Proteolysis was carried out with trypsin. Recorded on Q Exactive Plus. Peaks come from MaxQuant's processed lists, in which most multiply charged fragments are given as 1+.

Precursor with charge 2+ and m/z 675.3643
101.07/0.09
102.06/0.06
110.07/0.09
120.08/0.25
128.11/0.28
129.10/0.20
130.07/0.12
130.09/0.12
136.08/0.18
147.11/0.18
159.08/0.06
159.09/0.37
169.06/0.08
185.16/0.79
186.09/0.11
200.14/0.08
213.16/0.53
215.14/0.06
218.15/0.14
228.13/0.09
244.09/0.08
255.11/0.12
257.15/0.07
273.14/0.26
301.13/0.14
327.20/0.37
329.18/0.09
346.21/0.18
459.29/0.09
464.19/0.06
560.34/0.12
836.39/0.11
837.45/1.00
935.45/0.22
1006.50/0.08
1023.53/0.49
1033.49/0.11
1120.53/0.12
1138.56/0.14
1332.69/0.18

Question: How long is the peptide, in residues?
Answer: Residues: 11.

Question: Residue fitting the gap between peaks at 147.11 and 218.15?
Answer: The two peaks differ by 71.04; this matches alanine (A), residue mass 71.04.

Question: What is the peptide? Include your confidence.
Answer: VLNWYNTLQAK
Posterior probability: 99%

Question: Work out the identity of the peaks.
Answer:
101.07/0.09 Imm-Q
102.06/0.06 unknown
110.07/0.09 unknown
120.08/0.25 unknown
128.11/0.28 unknown
129.10/0.20 y1-H2O
130.07/0.12 unknown
130.09/0.12 y1-NH3
136.08/0.18 Imm-Y
147.11/0.18 y1
159.08/0.06 unknown
159.09/0.37 Imm-W
169.06/0.08 unknown
185.16/0.79 a2
186.09/0.11 unknown
200.14/0.08 y2-H2O
213.16/0.53 b2
215.14/0.06 int. TL
218.15/0.14 y2
228.13/0.09 int. LN
244.09/0.08 unknown
255.11/0.12 unknown
257.15/0.07 unknown
273.14/0.26 int. NW-CO
301.13/0.14 int. NW
327.20/0.37 b3
329.18/0.09 y3-NH3
346.21/0.18 y3
459.29/0.09 y4
464.19/0.06 int. NWY
560.34/0.12 y5
836.39/0.11 unknown
837.45/1.00 y7
935.45/0.22 unknown
1006.50/0.08 y8-NH3
1023.53/0.49 y8
1033.49/0.11 unknown
1120.53/0.12 unknown
1138.56/0.14 unknown
1332.69/0.18 unknown

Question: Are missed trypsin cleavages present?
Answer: No, none.

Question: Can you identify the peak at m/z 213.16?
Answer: Ion: b2. m/z: 213.16. Corresponds to the first 2 residues (VL), charge 1+.

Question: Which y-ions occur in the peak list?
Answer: y1, y2, y3, y4, y5, y7 and y8.